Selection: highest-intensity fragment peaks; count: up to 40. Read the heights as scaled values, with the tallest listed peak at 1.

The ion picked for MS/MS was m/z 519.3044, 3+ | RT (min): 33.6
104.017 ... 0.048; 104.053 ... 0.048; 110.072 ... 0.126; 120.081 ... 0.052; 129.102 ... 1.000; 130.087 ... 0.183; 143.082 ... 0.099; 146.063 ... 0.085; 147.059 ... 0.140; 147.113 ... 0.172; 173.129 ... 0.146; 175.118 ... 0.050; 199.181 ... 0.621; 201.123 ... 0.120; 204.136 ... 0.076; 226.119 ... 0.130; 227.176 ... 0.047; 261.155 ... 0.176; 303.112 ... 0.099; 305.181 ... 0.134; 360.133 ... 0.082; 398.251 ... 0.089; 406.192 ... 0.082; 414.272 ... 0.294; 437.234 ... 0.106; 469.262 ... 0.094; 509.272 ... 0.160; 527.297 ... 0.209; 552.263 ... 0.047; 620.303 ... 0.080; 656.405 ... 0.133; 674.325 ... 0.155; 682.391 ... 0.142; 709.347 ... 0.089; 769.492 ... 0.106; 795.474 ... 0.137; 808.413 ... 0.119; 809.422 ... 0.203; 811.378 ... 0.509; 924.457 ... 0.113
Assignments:
* 147.113 = y1+ +K
* 414.272 = y4+ +PGL
* 656.405 = y6+ +NK
* 769.492 = y7+ +L
* 398.251 = b3+ +RQL
* 527.297 = b4+ +E
* 674.325 = b5+ +M[+15.9949]
* 129.102 = y1-H2O+
* 130.087 = y1-NH3+
* 104.053 = imm(M)
ID: RQLEM[+15.9949]ILNKPGLK
Conf.: very high
Calculated monoisotopic mass: 1554.8916 Da
Mass error: -0.1 ppm
Intensity explained: 37%
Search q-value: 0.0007
Precursor neutral mass: 1554.891 Da
Residues the ladder does not order: R1-L3, N8-K9, P10-L12

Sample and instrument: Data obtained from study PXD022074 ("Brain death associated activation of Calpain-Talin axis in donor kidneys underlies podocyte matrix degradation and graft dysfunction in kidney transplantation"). This sample is of Homo sapiens origin. Sample details: run type: fraction series; material: kidney cortex biopsy, pooled; fraction: gel slice 16. Peptides were generated by digestion with trypsin. Mass spectrometer: Q Exactive HF.